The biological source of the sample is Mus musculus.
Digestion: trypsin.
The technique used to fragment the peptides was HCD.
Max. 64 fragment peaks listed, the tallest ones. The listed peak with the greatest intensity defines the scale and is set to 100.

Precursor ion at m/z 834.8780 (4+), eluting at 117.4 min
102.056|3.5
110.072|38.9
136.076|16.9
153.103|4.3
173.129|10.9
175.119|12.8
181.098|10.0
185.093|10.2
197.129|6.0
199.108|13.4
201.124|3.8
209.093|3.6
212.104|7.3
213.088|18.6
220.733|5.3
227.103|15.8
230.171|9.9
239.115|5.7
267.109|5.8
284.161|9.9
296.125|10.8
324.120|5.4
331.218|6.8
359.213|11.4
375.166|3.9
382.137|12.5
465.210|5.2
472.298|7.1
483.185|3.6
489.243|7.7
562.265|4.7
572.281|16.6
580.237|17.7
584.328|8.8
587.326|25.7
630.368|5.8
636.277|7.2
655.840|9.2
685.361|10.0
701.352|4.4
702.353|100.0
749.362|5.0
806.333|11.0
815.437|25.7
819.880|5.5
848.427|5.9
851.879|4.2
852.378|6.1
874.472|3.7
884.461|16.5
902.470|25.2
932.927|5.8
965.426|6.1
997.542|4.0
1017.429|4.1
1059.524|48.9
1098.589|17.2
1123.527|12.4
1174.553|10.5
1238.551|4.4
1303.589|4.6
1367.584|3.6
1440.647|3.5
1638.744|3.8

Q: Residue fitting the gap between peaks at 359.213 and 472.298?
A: Subtraction gives 113.085, which matches the residue mass of leucine or isoleucine (L/I) (113.084).

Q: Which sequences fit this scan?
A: (+229.16)-ELDDISLT(+79.97)PDPEPTHEDPNYLM(+15.99)ANER
Chance of being right: 98%

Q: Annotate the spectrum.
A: y1 = 175.12 | y4 = 489.24 | y5 = 636.28 | y6 = 749.36 | y9 = 1123.53 | y9++ = 562.27 | y10 = 1238.55 | y11 = 1367.58 | y14++ = 851.88 | b1 = 359.21 | b2 = 472.30 | b3 = 587.33 | b4 = 702.35 | b5 = 815.44 | b6 = 902.47 | y5-CH4SO = 572.28 | y6-CH4SO = 685.36 | y7-CH4SO = 848.43 | y9-CH4SO = 1059.52 | y10-CH4SO = 1174.55 | y11-CH4SO = 1303.59 | y14-CH4SO++ = 819.88 | y25-H3PO4++ = 1440.65 | b6-H2O = 884.46 | b7-H2O = 997.54 | b8-H3PO4 = 1098.59 | a1 = 331.22 | a6 = 874.47 | internal-IS-CO = 173.13 | internal-PT-H2O = 181.10 | internal-PD-CO = 185.09 | internal-PT = 199.11 | internal-IS = 201.12 | internal-PE-H2O = 209.09 | internal-PN = 212.10 | internal-PD = 213.09 | internal-PE = 227.10 | internal-TH = 239.12 | internal-HE = 267.11 | internal-PNY = 375.17 | internal-SLT(+79.97) = 382.14 | internal-EPTH = 465.21 | internal-THED = 483.19 | internal-PTHED = 580.24 | imm(E) = 102.06 | imm(H) = 110.07 | imm(Y) = 136.08 | intact tag = 230.17 | y14++ iso1 = 852.38